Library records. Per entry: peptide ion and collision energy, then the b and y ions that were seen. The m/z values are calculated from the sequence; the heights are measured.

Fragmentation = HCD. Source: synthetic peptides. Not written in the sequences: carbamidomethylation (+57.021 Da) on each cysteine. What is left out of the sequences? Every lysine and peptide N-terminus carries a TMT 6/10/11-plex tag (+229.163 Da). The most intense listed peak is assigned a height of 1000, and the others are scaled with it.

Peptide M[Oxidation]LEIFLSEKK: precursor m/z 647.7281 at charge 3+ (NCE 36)
- 367.270 | 1000 "y2²⁺"
- 376.276 | 690 "y1"
- 377.206 | 440 "b1"
- 431.792 | 320 "y3²⁺"
- 475.308 | 690 "y4²⁺"
- 490.290 | 120 "b2"
- 531.850 | 460 "y5²⁺"
- 605.384 | 680 "y6²⁺"
- 619.332 | 260 "b3"
- 661.926 | 760 "y7²⁺"
- 726.447 | 570 "y8²⁺"
- 732.416 | 220 "b4"
- 733.534 | 180 "y2"
- 782.989 | 900 "y9²⁺"
- 879.485 | 140 "b5"
- 949.608 | 450 "y4"
- 992.569 | 50 "b6"
- 1062.692 | 220 "y5"
- 1079.601 | 30 "b7"
- 1209.761 | 210 "y6"
- 1322.845 | 60 "y7"
- 1451.887 | 30 "y8"

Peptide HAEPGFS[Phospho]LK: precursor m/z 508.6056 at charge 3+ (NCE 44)
- 184.118 | 130 "b1²⁺"
- 219.637 | 80 "b2²⁺"
- 284.158 | 140 "b3²⁺"
- 332.684 | 140 "b4²⁺"
- 361.195 | 40 "b5²⁺"
- 367.229 | 1000 "b1"
- 376.276 | 980 "y1"
- 438.266 | 650 "b2"
- 489.360 | 280 "y2"
- 567.309 | 760 "b3"
- 656.358 | 60 "y3"
- 664.362 | 50 "b4"
- 721.383 | 100 "b5"

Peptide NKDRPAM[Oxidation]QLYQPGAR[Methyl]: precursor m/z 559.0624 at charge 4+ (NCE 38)
- 189.135 | 220 "y1"
- 207.627 | 130 "y4²⁺"
- 260.172 | 20 "y2"
- 317.193 | 130 "y3"
- 324.871 | 20 "b4³⁺"
- 351.239 | 20 "b2²⁺"
- 353.188 | 10 "y6²⁺"
- 380.901 | 20 "b6³⁺"
- 408.753 | 130 "b3²⁺"
- 414.246 | 1000 "y4"
- 429.913 | 20 "b7³⁺"
- 472.599 | 180 "b8³⁺"
- 486.803 | 40 "b4²⁺"
- 510.294 | 190 "b9³⁺"
- 542.305 | 250 "y5"
- 564.648 | 140 "b10³⁺"
- 607.334 | 120 "b11³⁺"
- 644.366 | 20 "b7²⁺"
- 705.368 | 240 "y6"
- 708.395 | 90 "b8²⁺"
- 764.937 | 100 "b9²⁺"
- 816.498 | 20 "b3"
- 818.452 | 40 "y7"
- 846.469 | 80 "b10²⁺"
- 910.498 | 40 "b11²⁺"
- 946.510 | 30 "y8"

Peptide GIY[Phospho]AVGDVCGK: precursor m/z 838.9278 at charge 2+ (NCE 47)
- 287.192 | 1000 "b1"
- 376.276 | 200 "y1"
- 400.276 | 660 "b2"
- 433.297 | 310 "y2"
- 593.328 | 280 "y3"
- 643.305 | 400 "b3"
- 692.396 | 190 "y4"
- 714.343 | 270 "b4"
- 807.423 | 40 "y5"
- 813.411 | 60 "b5"
- 864.445 | 100 "y6"
- 870.432 | 40 "b6"
- 963.513 | 40 "y7"
- 985.459 | 150 "b7"
- 1034.550 | 30 "y8"

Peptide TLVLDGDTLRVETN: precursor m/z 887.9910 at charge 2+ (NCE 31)
- 133.061 | 40 "y1"
- 234.108 | 60 "y2"
- 331.218 | 310 "b1"
- 444.302 | 390 "b2"
- 543.370 | 490 "b3"
- 618.321 | 30 "y5"
- 656.454 | 210 "b4"
- 657.385 | 260 "b10²⁺"
- 706.919 | 50 "b11²⁺"
- 731.405 | 40 "y6"
- 771.481 | 1000 "b5"
- 821.964 | 300 "b13²⁺"
- 828.503 | 20 "b6"
- 832.452 | 460 "y7"
- 943.530 | 390 "b7"
- 947.479 | 20 "y8"
- 1004.501 | 550 "y9"
- 1044.578 | 40 "b8"
- 1119.528 | 100 "y10"
- 1157.661 | 30 "b9"
- 1232.612 | 150 "y11"
- 1331.680 | 60 "y12"
- 1444.764 | 60 "y13"

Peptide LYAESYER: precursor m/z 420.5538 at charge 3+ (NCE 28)
- 175.119 | 280 "y1"
- 234.116 | 10 "y3²⁺"
- 277.632 | 10 "y4²⁺"
- 304.162 | 100 "y2"
- 467.225 | 170 "y3"
- 506.318 | 1000 "b2"
- 554.257 | 960 "y4"
- 577.355 | 190 "b3"
- 683.299 | 320 "y5"
- 706.397 | 10 "b4"
- 754.337 | 440 "y6"

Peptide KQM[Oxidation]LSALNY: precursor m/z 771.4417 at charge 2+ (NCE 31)
- 182.081 | 49 "y1"
- 296.124 | 195 "y2"
- 409.208 | 24 "y3"
- 488.307 | 159 "b4²⁺"
- 531.823 | 524 "b5²⁺"
- 567.341 | 1000 "b6²⁺"
- 587.428 | 159 "b1"
- 623.883 | 866 "b7²⁺"
- 680.905 | 976 "b8²⁺"
- 715.487 | 73 "b2"
- 862.522 | 49 "b3"
- 975.606 | 49 "b4"
- 1062.638 | 85 "b5"
- 1133.675 | 122 "b6"
- 1246.759 | 85 "b7"

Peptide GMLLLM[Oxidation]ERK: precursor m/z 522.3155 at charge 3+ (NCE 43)
- 266.692 | 217 "y2²⁺"
- 287.192 | 145 "b1"
- 331.213 | 169 "y3²⁺"
- 376.276 | 458 "y1"
- 418.232 | 518 "b2"
- 531.316 | 1000 "b3"
- 574.357 | 36 "y7²⁺"
- 595.335 | 12 "b8²⁺"
- 644.400 | 988 "b4"
- 661.419 | 24 "y3"
- 757.484 | 169 "b5"